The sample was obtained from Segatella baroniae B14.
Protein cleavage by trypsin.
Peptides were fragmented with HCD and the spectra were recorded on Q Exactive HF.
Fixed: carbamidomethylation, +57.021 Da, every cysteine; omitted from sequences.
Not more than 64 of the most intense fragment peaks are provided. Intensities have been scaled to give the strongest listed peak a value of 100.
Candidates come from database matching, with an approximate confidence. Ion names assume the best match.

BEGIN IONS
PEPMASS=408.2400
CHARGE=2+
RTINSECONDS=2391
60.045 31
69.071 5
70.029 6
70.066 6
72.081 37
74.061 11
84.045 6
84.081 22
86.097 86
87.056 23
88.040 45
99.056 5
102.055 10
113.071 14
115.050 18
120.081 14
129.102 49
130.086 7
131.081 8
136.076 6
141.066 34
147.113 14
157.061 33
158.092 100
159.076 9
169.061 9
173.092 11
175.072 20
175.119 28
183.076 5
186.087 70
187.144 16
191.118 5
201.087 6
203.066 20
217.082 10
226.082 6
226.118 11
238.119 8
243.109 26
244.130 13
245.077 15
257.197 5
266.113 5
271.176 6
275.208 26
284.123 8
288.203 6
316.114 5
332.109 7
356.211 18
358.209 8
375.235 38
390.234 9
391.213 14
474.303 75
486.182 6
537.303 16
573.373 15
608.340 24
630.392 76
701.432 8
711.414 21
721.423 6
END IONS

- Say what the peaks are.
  [(60.045, "immonium S"), (72.081, "immonium V"), (86.097, "immonium L/I"), (87.056, "a1"), (158.092, "a2"), (169.061, "b2-NH3"), (175.119, "y1"), (186.087, "b2"), (226.082, "b3-NH3"), (243.109, "b3"), (271.176, "y2-NH3"), (288.203, "y2"), (358.209, "y3-NH3"), (375.235, "y3"), (474.303, "y4"), (573.373, "y5"), (630.392, "y6"), (701.432, "y7")]

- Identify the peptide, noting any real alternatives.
  NAGVVSLR, very strong, 99%
Looks chimeric with: SDEATIAFDKK/3 at m/z 408.87, with y1 147.113, b2 203.066, y2 275.208, b3 332.109, y3 390.234, y4 537.303, y5 608.340, y6 721.423